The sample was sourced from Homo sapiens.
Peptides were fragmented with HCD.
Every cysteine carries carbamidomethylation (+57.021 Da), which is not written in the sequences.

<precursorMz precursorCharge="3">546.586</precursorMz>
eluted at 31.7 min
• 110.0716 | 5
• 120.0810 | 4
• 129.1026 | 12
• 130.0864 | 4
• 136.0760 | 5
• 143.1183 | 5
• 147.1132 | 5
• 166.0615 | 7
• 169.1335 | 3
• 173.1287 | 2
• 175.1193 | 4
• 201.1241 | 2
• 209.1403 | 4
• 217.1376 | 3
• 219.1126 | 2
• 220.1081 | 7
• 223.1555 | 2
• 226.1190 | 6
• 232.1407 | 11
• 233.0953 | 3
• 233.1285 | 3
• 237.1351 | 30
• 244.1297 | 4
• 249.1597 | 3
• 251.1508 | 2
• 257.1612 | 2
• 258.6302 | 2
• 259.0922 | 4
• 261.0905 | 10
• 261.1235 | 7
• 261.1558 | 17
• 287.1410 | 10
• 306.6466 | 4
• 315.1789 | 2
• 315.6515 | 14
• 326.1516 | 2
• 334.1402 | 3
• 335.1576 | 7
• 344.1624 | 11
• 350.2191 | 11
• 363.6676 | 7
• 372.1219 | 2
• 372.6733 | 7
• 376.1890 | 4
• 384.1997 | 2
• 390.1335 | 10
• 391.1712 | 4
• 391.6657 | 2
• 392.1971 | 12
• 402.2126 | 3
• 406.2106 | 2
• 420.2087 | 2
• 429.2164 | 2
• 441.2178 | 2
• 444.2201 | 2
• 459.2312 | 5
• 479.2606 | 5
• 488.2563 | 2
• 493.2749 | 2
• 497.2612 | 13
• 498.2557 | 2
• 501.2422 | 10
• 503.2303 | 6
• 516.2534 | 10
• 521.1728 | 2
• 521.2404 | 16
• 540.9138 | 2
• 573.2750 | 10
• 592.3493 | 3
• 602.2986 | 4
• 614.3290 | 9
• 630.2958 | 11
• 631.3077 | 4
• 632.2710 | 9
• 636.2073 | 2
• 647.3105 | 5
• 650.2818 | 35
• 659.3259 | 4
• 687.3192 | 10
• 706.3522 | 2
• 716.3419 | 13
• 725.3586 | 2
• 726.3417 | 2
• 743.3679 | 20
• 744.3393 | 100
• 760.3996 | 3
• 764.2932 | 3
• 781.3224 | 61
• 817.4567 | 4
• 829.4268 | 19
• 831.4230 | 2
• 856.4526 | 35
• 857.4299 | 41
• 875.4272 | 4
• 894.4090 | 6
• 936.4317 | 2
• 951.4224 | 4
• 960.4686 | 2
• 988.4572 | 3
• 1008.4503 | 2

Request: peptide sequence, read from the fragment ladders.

The 3+ precursor at m/z 546.586 corresponds to a neutral mass of 1636.736 Da.

Stepping through the y ions from the C-terminus, beginning from water plus a proton (19.018):
y1 147.1132: +128.0954 = K
y2 261.1558: +114.0426 = N
y3 392.1971: +131.0413 = M
y4 521.2404: +129.0433 = E
y5 650.2818: +129.0414 = E
y6 781.3224: +131.0406 = M
y7 894.4090: +113.0866 = L/I
y8 951.4224: +57.0134 = G
y9 1008.4503: +57.0279 = G
Difference between MH+ and the last y ion: 629.29 = a gap (residues unknown)

b-ion ladder, read starting at the N-terminus, from a single proton (1.007):
b 315.1789: +314.1716 = a gap that could be K + W
b 402.2126: +87.0337 = S
b 459.2312: +57.0186 = G
b 516.2534: +57.0222 = G
b 573.2750: +57.0216 = G
b 630.2958: +57.0208 = G
b 687.3192: +57.0234 = G
b 744.3393: +57.0201 = G
b 857.4299: +113.0906 = L/I
b 988.4572: +131.0273 = M

The steps fix <314.1716>SGGGGGGLMEEMNK, where a mass stands for residues that they leave open. Leu and Ile weigh the same, so both are written L.

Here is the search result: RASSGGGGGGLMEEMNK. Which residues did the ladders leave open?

The gap of 314.1716 is RAS, calculated 314.170.
Peptide mass: 1636.730 Da (calculated).

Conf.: 99%
Identified fragments: 129.1026 y1-H2O, 130.0864 y1-NH3, 147.1132 y1, 233.0953 internal ME-CO, 244.1297 y2-NH3, 258.6302 b6^2+, 259.0922 internal EE, 261.0905 internal ME, 261.1235 y4^2+, 261.1558 y2, 287.1410 b7^2+, 306.6466 b8-H2O^2+, 315.1789 b3, 315.6515 b8^2+, 335.1576 b9-H2O^2+, 344.1624 b9^2+, 363.6676 b10-H2O^2+, 372.1219 internal MEE-H2O, 372.6733 b10^2+, 384.1997 b4-H2O, 390.1335 internal MEE, 392.1971 y3, 402.2126 b4, 420.2087 b11-H2O^2+, 429.2164 b11^2+, 441.2178 b5-H2O, 459.2312 b5, 488.2563 a6, 503.2303 y4-H2O, 516.2534 b6, 521.1728 internal MEEM, 521.2404 y4, 540.9138 precursor-NH3^3+, 573.2750 b7, 602.2986 a8, 630.2958 b8, 632.2710 y5-H2O, 650.2818 y5, 659.3259 a9, 687.3192 b9, 716.3419 a10, 744.3393 b10, 764.2932 y6-NH3, 781.3224 y6, 829.4268 a11, 857.4299 b11, 894.4090 y7, 951.4224 y8, 960.4686 a12, 988.4572 b12, 1008.4503 y9